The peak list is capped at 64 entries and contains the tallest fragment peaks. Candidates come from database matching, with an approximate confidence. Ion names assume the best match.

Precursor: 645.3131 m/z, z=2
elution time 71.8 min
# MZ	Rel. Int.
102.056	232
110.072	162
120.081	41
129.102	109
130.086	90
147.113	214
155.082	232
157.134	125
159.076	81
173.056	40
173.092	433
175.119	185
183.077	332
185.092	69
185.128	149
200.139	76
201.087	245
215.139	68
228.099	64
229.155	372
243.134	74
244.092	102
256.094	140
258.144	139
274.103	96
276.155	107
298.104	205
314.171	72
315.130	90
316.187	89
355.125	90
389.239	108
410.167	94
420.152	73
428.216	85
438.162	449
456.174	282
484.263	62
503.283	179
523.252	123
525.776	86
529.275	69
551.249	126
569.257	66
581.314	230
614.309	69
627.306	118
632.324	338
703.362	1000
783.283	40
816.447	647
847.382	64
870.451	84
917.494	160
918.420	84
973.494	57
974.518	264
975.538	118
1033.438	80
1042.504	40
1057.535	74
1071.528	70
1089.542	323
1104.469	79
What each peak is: 703.362 = y6 | 816.447 = y7 | 173.092 = a2 | 632.324 = y5 | 183.077 = b2-H2O | 1089.542 = y10 | 456.174 = b5-H2O | 974.518 = y9 | 201.087 = b2 | 102.056 = a1 | 147.113 = y1 | 298.104 = b3-H2O | 503.283 = y4 | 917.494 = y8 | 185.128 = internal LA | 256.094 = internal DGT-H2O | 258.144 = y2-H2O | 157.134 = internal LA-CO | 129.102 = y1-H2O | 389.239 = y3 | 276.155 = y2 | 244.092 = internal EN | 274.103 = internal DGT | 130.086 = y1-NH3 | 315.130 = internal AEN | 355.125 = b4-H2O | 428.216 = internal LAEN | 159.076 = internal GT | 243.134 = internal LE | 314.171 = internal LAE | 1071.528 = y10-H2O | 614.309 = y5-H2O | 215.139 = internal TL | 569.257 = b6-H2O | 173.056 = internal DG
Sequences that fit:
1) EADGTLAENLEK | 99%
Modifications: none
Chemical formula: C53H88N14O23
Calculated mass: 1288.6147 Da
Precursor mass error: -2.3 ppm
Bond coverage: 10 of 11
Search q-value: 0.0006
Observed mass: 1288.612 Da
Order taken from the database: E1-A2

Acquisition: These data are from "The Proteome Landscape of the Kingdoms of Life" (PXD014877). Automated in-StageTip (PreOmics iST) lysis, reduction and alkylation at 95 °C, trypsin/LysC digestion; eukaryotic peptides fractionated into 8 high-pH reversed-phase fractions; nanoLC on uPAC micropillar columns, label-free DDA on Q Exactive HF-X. The protease used was trypsin. Fragmentation was carried out by HCD.